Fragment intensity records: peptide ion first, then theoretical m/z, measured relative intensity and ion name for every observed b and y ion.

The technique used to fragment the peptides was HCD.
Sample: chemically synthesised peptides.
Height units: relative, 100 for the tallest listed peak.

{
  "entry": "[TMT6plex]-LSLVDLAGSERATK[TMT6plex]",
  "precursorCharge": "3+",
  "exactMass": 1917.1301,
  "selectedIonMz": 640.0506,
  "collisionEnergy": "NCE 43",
  "mz": [343.254,352.734,376.276,417.256,430.286,460.772,477.323,489.283,524.801,543.370,548.361,581.343,638.857,642.439,685.896,704.462,744.933,757.466,788.449,870.550,941.587,977.558,998.608,1048.595,1161.679,1214.683,1276.706,1375.774],
  "i": [67,25,47,5,63,3,45,5,7,58,48,63,5,23,4,3,4,100,13,12,6,5,3,8,6,2,5,2],
  "label": ["b1","y4^2+","y1","y5^2+","b2","y6^2+","y2","y7^2+","y8^2+","b3","y3","y9^2+","y10^2+","b4","b11^2+","y4","y12^2+","b5","y13^2+","b6","b7","y7","b8","y8","y9","b10","y10","y11"]
}

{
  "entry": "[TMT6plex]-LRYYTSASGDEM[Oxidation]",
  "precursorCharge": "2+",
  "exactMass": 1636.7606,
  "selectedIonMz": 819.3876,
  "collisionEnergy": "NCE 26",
  "mz": [166.053,295.096,343.254,410.123,467.144,499.355,507.285,542.803,554.176,586.319,614.830,625.213,662.419,672.343,712.245,736.865,813.293,825.482,926.530,1013.562,1084.599,1171.631,1228.652,1343.679,1472.722],
  "i": [17,6,2,3,4,2,2,4,7,4,1,2,1,100,2,46,2,3,3,2,5,3,1,3,2],
  "label": ["y1","y2","b1","y3","y4","b2","b6^2+","b7^2+","y5","b8^2+","b9^2+","y6","b3","b10^2+","y7","b11^2+","y8","b4","b5","b6","b7","b8","b9","b10","b11"]
}

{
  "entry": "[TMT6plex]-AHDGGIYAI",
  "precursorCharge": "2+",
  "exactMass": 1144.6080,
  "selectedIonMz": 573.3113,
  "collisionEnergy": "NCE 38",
  "mz": [132.102,203.139,301.207,305.661,334.172,366.202,390.714,438.266,472.245,507.764,553.293,610.315,667.336,780.420,943.484,1014.521],
  "i": [7,11,4,17,100,1,35,6,6,1,12,4,65,37,5,1],
  "label": ["y1","y2","b1","b4^2+","b5^2+","y3","b6^2+","b2","b7^2+","b8^2+","b3","b4","b5","b6","b7","b8"]
}

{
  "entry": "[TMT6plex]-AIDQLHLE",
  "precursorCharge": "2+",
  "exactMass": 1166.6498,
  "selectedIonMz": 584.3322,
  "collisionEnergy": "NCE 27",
  "mz": [261.145,398.203,454.264,510.806,529.318,639.346,657.377,770.461,907.520],
  "i": [4,11,100,35,9,2,10,34,4],
  "label": ["y2","y3","b6^2+","b7^2+","b3","y5","b4","b5","b6"]
}

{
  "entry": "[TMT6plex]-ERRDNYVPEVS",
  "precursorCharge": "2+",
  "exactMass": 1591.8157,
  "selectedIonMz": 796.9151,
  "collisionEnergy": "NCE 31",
  "mz": [359.213,431.214,450.746,515.314,530.282,532.278,581.812,617.812,630.338,671.415,694.860,744.394,786.442,1162.617,1234.617],
  "i": [14,42,7,7,4,13,75,29,9,6,100,50,13,7,6],
  "label": ["b1","y4","b5^2+","b2","y5","b6^2+","b7^2+","y10^2+","b8^2+","b3","b9^2+","b10^2+","b4","b7","y10"]
}

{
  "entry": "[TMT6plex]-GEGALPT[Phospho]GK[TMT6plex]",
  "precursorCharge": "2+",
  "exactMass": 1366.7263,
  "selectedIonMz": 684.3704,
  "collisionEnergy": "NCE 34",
  "mz": [287.192,376.276,416.234,433.297,473.256,544.293,657.377,711.364,754.430,895.485,952.507],
  "i": [7,14,22,50,9,52,100,4,3,1,1],
  "label": ["b1","y1","b2","y2","b3","b4","b5","y4","b6","y6","y7"]
}

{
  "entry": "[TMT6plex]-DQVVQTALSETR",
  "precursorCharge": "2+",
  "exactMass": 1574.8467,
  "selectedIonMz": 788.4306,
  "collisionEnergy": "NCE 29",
  "mz": [175.119,276.167,345.197,405.209,473.256,492.241,572.324,605.325,671.393,676.362,777.410,799.451,900.499,905.469,971.536,1004.537,1084.620,1103.605,1171.652,1231.664,1300.695,1401.742],
  "i": [32,100,67,5,47,10,50,6,37,9,13,22,11,17,14,21,10,9,4,18,9,3],
  "label": ["y1","y2","b1","y3","b2","y4","b3","y5","b4","y6","y7","b5","b6","y8","b7","y9","b8","y10","b9","y11","b10","b11"]
}

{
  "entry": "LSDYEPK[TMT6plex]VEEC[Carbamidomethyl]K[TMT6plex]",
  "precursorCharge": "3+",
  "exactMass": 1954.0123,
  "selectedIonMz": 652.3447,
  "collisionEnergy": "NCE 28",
  "mz": [201.123,316.150,376.276,536.306,608.256,665.349,674.389,738.910,794.392,820.442,877.955,893.460,921.471],
  "i": [3,7,7,7,7,14,100,17,10,10,14,3,7],
  "label": ["b2","b3","y1","y2","b5","y3","y7^2+","y8^2+","y4","y9^2+","y10^2+","y5","y11^2+"]
}

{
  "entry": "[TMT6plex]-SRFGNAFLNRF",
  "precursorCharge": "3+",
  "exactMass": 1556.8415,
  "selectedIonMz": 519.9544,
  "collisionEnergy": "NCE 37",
  "mz": [166.086,237.155,275.161,310.690,317.202,322.187,339.200,348.695,396.222,431.740,436.230,505.274,549.314,561.817,618.838,621.331,677.393,696.383,767.420,791.436,862.473,881.463,938.484,1009.542,1085.553,1122.626,1236.669],
  "i": [12,18,2,2,5,6,3,2,18,42,33,97,100,49,69,5,7,55,28,9,8,10,20,9,11,2,2],
  "label": ["y1","b2^2+","y4^2+","b3^2+","b1","y2","b4^2+","y5^2+","b5^2+","b6^2+","y3","b7^2+","y4","b8^2+","b9^2+","y10^2+","b4","y5","y6","b5","b6","y7","y8","b7","y9","b8","b9"]
}

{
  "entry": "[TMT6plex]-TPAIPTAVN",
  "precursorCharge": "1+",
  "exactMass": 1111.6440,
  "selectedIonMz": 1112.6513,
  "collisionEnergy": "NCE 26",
  "mz": [331.218,499.308,501.267,612.392,614.351,709.445,782.441,810.492,881.529,980.598],
  "i": [12,13,18,100,3,2,21,6,16,36],
  "label": ["b1","b3","y5","b4","y6","b5","y8","b6","b7","b8"]
}

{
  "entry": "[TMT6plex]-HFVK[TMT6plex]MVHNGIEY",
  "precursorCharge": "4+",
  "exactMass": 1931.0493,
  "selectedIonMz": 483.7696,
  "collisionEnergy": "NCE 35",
  "mz": [182.081,184.118,257.652,307.187,324.213,367.229,367.893,400.916,446.602,484.616,485.816,503.624,514.298,541.318,551.336,584.332,600.870,613.366,669.399,726.421,754.932],
  "i": [48,2,3,1,12,16,17,7,27,49,25,100,9,4,53,3,79,2,12,3,7],
  "label": ["y1","b1^2+","b2^2+","b3^2+","b4^3+","b1","b5^3+","b6^3+","b7^3+","b8^3+","b4^2+","b9^3+","b2","b10^3+","b5^2+","b11^3+","b6^2+","b3","b7^2+","b8^2+","b9^2+"]
}

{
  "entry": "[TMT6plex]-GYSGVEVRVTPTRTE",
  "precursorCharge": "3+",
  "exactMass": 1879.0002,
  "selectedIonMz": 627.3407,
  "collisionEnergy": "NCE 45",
  "mz": [148.060,249.108,287.192,302.158,405.209,450.255,480.267,506.257,529.801,537.287,539.298,588.832,594.308,603.310,639.356,672.367,693.377,704.357,715.884,738.406,797.415,803.426,822.419,921.488],
  "i": [25,25,24,6,8,23,3,6,35,23,23,4,100,42,12,3,46,22,5,6,6,24,43,6],
  "label": ["y1","y2","b1","y5^2+","y3","b2","y8^2+","y4","y9^2+","b3","b8^2+","b9^2+","b4","y5","b10^2+","y12^2+","b5","y6","y13^2+","b12^2+","y14^2+","y7","b6","b7"]
}